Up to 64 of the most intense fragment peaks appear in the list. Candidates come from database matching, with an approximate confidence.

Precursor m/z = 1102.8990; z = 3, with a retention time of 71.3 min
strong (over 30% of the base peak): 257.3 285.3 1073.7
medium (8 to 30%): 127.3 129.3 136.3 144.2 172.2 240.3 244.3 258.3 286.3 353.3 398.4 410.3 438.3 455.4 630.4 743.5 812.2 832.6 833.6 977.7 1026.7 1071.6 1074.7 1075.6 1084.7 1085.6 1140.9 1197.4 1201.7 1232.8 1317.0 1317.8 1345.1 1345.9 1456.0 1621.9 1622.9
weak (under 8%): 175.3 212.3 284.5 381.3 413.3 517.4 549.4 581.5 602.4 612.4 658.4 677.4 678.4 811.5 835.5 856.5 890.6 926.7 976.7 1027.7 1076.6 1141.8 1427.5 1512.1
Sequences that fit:
  [+57.0215]-NIIGYGPAALIDVTTEPYC[+57.0215]KPGSPGIYNLR - 80%
Neutral mass: 3305.675 Da
Fragment matches:
257.3	a2
285.3	b2
1073.7	y10
1074.7	y10 isotope
1317.0	y24^2+
832.6	y7
144.2	a1
1140.9	y20^2+ or b11
455.4	b4
1456.0	b14
1197.4	y21^2+
172.2	b1
1026.7	y18^2+
398.4	b3
1621.9	y14
1622.9	y14 isotope
1232.8	y22^2+
833.6	y7 isotope
1201.7	y11
136.3	imm Y
438.3	b4-NH3
976.7	y9
175.3	y1
811.5	y14^2+
1512.1	y28^2+
381.3	b3-NH3
658.4	b6-NH3
926.7	y16^2+

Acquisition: Organism of origin: Exaiptasia diaphana. Sample conditions: material: host tissue fraction (symbionts removed). The peptides result from digestion with trypsin. Acquired on Orbitrap Fusion Lumos with HCD. Fragments were measured at unit resolution, so match them within 0.5 m/z.